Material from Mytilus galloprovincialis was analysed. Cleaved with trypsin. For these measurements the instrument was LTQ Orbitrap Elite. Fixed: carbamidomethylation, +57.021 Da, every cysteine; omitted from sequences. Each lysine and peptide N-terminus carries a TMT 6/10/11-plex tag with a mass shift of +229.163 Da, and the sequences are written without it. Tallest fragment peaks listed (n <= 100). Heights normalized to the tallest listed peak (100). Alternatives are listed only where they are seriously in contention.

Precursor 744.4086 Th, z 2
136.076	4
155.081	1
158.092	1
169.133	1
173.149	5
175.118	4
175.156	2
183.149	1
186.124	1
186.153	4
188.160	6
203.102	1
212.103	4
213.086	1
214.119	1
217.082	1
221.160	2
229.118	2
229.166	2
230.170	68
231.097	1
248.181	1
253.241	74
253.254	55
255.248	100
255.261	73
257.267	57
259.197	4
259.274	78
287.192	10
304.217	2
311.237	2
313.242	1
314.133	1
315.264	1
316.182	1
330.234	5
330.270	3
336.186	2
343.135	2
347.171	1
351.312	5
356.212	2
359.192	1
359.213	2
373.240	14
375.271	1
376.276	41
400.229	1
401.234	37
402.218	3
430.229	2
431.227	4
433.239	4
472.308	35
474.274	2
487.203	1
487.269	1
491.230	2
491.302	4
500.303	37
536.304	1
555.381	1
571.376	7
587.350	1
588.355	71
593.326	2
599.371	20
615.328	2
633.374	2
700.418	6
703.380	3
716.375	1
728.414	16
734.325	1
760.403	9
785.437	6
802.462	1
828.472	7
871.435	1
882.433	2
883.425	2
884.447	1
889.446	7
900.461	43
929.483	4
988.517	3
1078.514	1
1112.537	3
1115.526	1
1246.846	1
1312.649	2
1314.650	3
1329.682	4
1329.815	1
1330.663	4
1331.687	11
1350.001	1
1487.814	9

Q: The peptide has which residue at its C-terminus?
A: K (lysine).

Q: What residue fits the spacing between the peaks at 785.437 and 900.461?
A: The two peaks differ by 115.024; this matches aspartate (D), residue mass 115.027.

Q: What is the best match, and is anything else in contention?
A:
1) GNVVEGDPDK [0.99]

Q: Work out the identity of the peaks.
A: 588.355 y3 | 230.170 tag ion | 900.461 b7 | 376.276 y1 | 401.234 b2 | 500.303 b3 | 472.308 a3 | 599.371 b4 | 728.414 b5 | 373.240 a2 | 287.192 b1 | 1487.814 parent | 760.403 y5 | 571.376 a4 | 889.446 y6 | 700.418 a5 | 785.437 b6 | 259.197 a1 | 491.302 y2 | 988.517 y7 | 1112.537 b9 | 703.380 y4 | 474.274 y2-17 | 871.435 y6-18